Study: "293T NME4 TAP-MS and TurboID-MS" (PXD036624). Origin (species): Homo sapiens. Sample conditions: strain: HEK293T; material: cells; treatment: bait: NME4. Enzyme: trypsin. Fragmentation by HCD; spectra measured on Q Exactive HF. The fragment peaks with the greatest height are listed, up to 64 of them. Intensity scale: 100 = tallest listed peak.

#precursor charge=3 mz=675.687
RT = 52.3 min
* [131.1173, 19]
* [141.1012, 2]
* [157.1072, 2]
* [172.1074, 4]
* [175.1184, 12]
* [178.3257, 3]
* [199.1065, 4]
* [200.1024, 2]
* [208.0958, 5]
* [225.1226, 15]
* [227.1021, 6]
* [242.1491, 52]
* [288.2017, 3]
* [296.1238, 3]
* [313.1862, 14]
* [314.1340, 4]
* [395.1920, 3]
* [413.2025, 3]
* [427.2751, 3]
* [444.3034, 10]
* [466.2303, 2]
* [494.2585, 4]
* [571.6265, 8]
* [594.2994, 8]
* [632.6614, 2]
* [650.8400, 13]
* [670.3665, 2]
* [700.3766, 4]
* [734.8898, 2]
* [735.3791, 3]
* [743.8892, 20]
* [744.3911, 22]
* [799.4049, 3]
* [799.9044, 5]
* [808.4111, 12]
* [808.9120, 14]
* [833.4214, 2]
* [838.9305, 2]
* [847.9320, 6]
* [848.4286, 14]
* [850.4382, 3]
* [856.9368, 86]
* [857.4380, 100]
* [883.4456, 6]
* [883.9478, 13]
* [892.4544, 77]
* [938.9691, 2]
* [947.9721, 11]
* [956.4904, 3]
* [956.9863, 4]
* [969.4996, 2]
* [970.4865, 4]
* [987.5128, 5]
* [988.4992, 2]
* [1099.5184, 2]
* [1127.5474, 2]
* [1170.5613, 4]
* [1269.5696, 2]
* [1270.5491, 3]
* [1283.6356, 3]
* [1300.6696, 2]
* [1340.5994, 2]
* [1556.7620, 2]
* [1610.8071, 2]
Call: LQAPESVLAEHYQDLRR (99%)
Modifications: none
Formula: C88H141N27O28
Monoisotopic mass: 2024.0439 Da
Protein: Nucleoside diphosphate kinase, mitochondrial (NME4, O00746)
Location: 74-90
Protein's organism: Homo sapiens
Residues the ladder does not order: A9-E10, H11-D14, L15-R16
Fragment assignments: y1 175.1184 | y3 444.3034 | y7 987.5128 | y7²⁺ 494.2585 | y9²⁺ 594.2994 | y10 1300.6696 | y10²⁺ 650.8400 | y11²⁺ 700.3766 | y12²⁺ 743.8892 | y13²⁺ 808.4111 | y14²⁺ 856.9368 | y14³⁺ 571.6265 | y15²⁺ 892.4544 | y16²⁺ 956.4904 | b2 242.1491 | b3 313.1862 | y1-H2O 157.1072 | y3-NH3 427.2751 | y5-NH3 670.3665 | y6-NH3 833.4214 | y7-H2O 969.4996 | y7-NH3 970.4865 | y8-NH3 1099.5184 | y9-NH3 1170.5613 | y10-NH3 1283.6356 | y12-H2O²⁺ 734.8898 | y12-NH3²⁺ 735.3791 | y13-H2O²⁺ 799.4049 | y13-NH3²⁺ 799.9044 | y14-NH3²⁺ 848.4286 | y15-H2O²⁺ 883.4456 | y15-NH3²⁺ 883.9478 | y16-NH3²⁺ 947.9721 | b2-NH3 225.1226 | internal QA-CO 172.1074 | internal PE-CO 199.1065 | internal QA 200.1024 | internal PE 227.1021 | internal PES-H2O 296.1238 | internal PES 314.1340 | internal PESV 413.2025 | y12²⁺ isotope 744.3911 | y13²⁺ isotope 808.9120 | y14²⁺ isotope 857.4380 | y16²⁺ isotope 956.9863